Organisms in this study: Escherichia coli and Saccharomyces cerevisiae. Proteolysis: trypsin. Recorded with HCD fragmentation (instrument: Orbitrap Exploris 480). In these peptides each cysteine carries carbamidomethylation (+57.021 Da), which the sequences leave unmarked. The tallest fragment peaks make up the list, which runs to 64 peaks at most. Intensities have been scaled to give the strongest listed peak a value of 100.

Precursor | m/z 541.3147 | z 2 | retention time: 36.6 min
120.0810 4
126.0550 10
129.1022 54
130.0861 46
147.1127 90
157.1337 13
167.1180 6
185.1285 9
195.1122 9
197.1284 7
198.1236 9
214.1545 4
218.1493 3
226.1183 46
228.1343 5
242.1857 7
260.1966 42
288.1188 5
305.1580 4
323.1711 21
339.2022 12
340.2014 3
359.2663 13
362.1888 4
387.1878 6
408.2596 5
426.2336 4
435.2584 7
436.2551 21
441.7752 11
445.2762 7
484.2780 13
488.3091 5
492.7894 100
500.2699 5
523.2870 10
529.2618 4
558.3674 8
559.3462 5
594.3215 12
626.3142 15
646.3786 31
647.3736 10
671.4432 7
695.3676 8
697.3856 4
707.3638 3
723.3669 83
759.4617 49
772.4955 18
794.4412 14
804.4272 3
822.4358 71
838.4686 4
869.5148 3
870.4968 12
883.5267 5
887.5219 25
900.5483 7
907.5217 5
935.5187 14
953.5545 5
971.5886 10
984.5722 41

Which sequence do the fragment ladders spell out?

Precursor record: m/z 541.3147 | charge 2+ | neutral mass 1080.615 Da.

The y-ion series, read from the C-terminus, with a start of 19.018 (water plus a proton):
y1 147.1127: +128.0949 = K
y2 260.1966: +113.0839 = L/I
y3 359.2663: +99.0697 = V
y4 488.3091: +129.0428 = E
y5 559.3462: +71.0371 = A
y6 646.3786: +87.0324 = S
y7 759.4617: +113.0831 = L/I
y8 887.5219: +128.0602 = Q
y9 984.5722: +97.0503 = P
Difference between MH+ and the last y ion: 97.05 = P

The b series goes from the N-terminus, and its starting value is a proton (1.007):
b2 195.1122: +194.1049 = maybe P + P
b3 323.1711: +128.0589 = Q
b4 436.2551: +113.0840 = L/I
b5 523.2870: +87.0319 = S
b6 594.3215: +71.0345 = A
b7 723.3669: +129.0454 = E
b8 822.4358: +99.0689 = V
b9 935.5187: +113.0829 = L/I
Last b -> MH+ - H2O (whole peptide): 128.09 = K

Match = PPQISAEVLK, mass (calc.) = 1080.618 Da. Note that the steps do not separate L from I.

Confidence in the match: 0.99
Fragment assignments: y1-H2O at 129.1022; y1-NH3 at 130.0861; y1 at 147.1127; a2 at 167.1180; b2 at 195.1122; internal-PQ-CO at 198.1236; internal-PQ at 226.1183; y2-H2O at 242.1857; y2 at 260.1966; internal-SAE at 288.1188; b3-H2O at 305.1580; b3 at 323.1711; internal-PQI at 339.2022; y3 at 359.2663; internal-SAEV at 387.1878; a4 at 408.2596; internal-PQIS at 426.2336; y8-H2O++ at 435.2584; b4 at 436.2551; y9-NH3++ at 484.2780; y4 at 488.3091; y9++ at 492.7894; b5 at 523.2870; y5 at 559.3462; b6 at 594.3215; internal-PQISAE at 626.3142; y6 at 646.3786; a7 at 695.3676; b7 at 723.3669; y7 at 759.4617; a8 at 794.4412; b8-H2O at 804.4272; b8 at 822.4358; y8-H2O at 869.5148; y8-NH3 at 870.4968; y8 at 887.5219; a9 at 907.5217; b9 at 935.5187; y9 at 984.5722